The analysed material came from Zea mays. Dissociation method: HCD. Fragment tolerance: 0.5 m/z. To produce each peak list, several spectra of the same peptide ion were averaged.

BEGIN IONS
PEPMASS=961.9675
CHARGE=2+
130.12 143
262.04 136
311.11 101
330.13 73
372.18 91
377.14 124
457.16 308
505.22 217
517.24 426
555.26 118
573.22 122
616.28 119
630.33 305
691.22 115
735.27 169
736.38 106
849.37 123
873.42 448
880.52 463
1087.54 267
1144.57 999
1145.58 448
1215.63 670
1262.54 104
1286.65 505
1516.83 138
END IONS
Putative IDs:
1. YPM[+15.9949]NDAAGTINEIGATIR	fairly high, 90%
PTMs: oxidation on M3 | Formula: C81H131N23O29S | Theoretical neutral mass: 1921.9204 Da | Intensity explained: 74% | Backbone bonds with an ion: 8 of 17 | Order not shown by the fragments: P2-D5, T9-I10, N11-E12, G14-R18
Matched peaks: {"517.24": "y5", "630.33": "y6", "873.42": "y8", "1087.54": "y10", "1144.57": "y11", "573.22": "y11++", "1215.63": "y12", "1286.65": "y13", "880.52": "y17++", "372.18": "y3-NH3", "505.22": "b4-NH3", "691.22": "b6-NH3", "1145.58": "y11 isotope"}